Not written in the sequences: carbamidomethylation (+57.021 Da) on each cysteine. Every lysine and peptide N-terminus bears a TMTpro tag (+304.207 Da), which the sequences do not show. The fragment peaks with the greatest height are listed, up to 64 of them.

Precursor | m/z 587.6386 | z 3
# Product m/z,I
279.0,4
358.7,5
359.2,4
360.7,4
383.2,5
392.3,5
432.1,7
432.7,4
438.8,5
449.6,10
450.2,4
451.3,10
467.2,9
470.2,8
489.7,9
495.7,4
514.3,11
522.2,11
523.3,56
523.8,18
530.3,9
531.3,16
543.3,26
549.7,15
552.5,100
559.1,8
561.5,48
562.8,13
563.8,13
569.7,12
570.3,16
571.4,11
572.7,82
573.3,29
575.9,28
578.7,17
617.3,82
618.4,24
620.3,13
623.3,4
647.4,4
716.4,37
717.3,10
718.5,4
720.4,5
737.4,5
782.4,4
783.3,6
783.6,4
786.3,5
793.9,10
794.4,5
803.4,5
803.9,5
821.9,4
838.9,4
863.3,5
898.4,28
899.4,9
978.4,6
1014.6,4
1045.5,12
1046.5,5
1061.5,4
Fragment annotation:
| m/z | ion |
|---|---|
| 617.3 | y5 |
| 716.4 | y6 +V |
| 358.7 | y6++ |
| 978.4 | y8 +DF |
| 489.7 | y8++ |
| 620.3 | b3 +DVT |
| 783.3 | b4 +Y |
| 898.4 | b5 +D |
| 1045.5 | b6 +F |
| 523.3 | b6++ |
| 572.7 | b7++ +V |
| 737.4 | b10++ +DDV |
| 793.9 | b11++ +I |
| 514.3 | b6-H2O++ |
| 618.4 | y5 isotope |
| 717.3 | y6 isotope |
| 899.4 | b5 isotope |
| 1046.5 | b6 isotope |
Top candidate: DVTYDFVDDVIR
Posterior probability: 0.90
Modifications: only the fixed ones; Explained intensity: 43%; Bonds covered: 7 of 11; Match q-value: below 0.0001; Protein match: beta-N-acetylhexosaminidase (KY5_2925c, A0A291Q8Z3); Location: 315-326; Protein's organism: Streptomyces formicae; Residues whose order the peaks leave open: D1-T3, D8-V10

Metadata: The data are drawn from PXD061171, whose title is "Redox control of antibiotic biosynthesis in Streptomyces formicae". The sample was sourced from Streptomyces formicae. Sample details: material: whole-cell biomass; medium: SFM agar; time: 5 days growth. Proteins were digested with trypsin. Fragmentation by CID; spectra measured on Orbitrap Eclipse. Expect fragment mass errors of up to 0.5 m/z.